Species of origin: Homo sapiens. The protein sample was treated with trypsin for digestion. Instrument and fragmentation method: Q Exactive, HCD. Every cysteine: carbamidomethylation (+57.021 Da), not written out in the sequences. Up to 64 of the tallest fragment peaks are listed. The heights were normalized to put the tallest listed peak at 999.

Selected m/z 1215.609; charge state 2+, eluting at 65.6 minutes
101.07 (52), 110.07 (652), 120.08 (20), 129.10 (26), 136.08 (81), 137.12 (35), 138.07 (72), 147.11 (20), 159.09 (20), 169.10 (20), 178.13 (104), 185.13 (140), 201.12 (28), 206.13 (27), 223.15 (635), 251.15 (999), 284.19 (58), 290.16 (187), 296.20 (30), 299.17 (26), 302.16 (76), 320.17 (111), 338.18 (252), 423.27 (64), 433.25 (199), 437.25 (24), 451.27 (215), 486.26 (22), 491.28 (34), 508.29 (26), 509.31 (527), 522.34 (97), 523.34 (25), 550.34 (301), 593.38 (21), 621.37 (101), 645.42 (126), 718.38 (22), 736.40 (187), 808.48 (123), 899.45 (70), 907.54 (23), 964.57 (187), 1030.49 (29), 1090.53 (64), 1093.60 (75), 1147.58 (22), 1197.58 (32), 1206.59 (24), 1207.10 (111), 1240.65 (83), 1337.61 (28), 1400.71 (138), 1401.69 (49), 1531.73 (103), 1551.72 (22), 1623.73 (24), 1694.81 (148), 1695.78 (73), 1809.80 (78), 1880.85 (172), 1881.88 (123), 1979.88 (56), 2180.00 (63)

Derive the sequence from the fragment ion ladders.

The precursor has m/z 1215.609 and charge 2+, which gives a neutral mass of 2429.203 Da.

Series: y; read from: C-terminus; start: water plus a proton (19.018):
y1 185.13: +166.11 = R(+10.01)
y2 299.17: +114.04 = N
y4 509.31: +210.14 = possibly L/I + P
y5 645.42: +136.11 = K(+8.01)
y6 808.48: +163.06 = Y
y7 907.54: +99.06 = V
y8 964.57: +57.03 = G
y9 1093.60: +129.03 = E
y11 1400.71: +307.11 = possibly C(+57.02) + F
y12 1531.73: +131.02 = M
y13 1694.81: +163.08 = Y
From the last y ion up to MH+: 735.40 = an unassigned stretch

b series from the N-terminal end, starting value H+ (1.007):
b2 251.15: +250.14 = possibly H + L/I
b3 338.18: +87.03 = S
b4 451.27: +113.09 = L/I
b5 550.34: +99.07 = V
b6 621.37: +71.03 = A
b7 736.40: +115.03 = D
b8 899.45: +163.05 = Y
b9 1030.49: +131.04 = M

From these steps alone: (250.14 Da)SLVADYM(307.11 Da)EGVYK[Label:13C(6)15N(2)](210.14 Da)NR[Label:13C(6)15N(4)]. Mass does not tell L from I, so L stands for either.

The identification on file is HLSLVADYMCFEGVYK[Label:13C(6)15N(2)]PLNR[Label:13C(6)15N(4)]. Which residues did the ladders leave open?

- HL: calculated 250.143, observed 250.14
- C[Carbamidomethyl]F: calculated 307.099, observed 307.11
- PL: calculated 210.137, observed 210.14
Its calculated mass is 2429.199 Da, and the precursor gives 2429.203.

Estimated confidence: 0.99
Ions assigned: 185.13 y1, 299.17 y2, 509.31 y4, 645.42 y5, 808.48 y6, 907.54 y7, 964.57 y8, 1093.60 y9, 1400.71 y11, 1531.73 y12, 1694.81 y13, 1090.53 y18^2, 251.15 b2, 338.18 b3, 451.27 b4, 550.34 b5, 621.37 b6, 736.40 b7, 899.45 b8, 1030.49 b9, 320.17 b3-H2O, 433.25 b4-H2O, 718.38 b7-H2O, 223.15 a2, 423.27 a4, 593.38 a6, 1206.59 precursor-H2O^2, 201.12 int. LS, 284.19 int. LVA, 110.07 immonium H, 120.08 immonium F, 136.08 immonium Y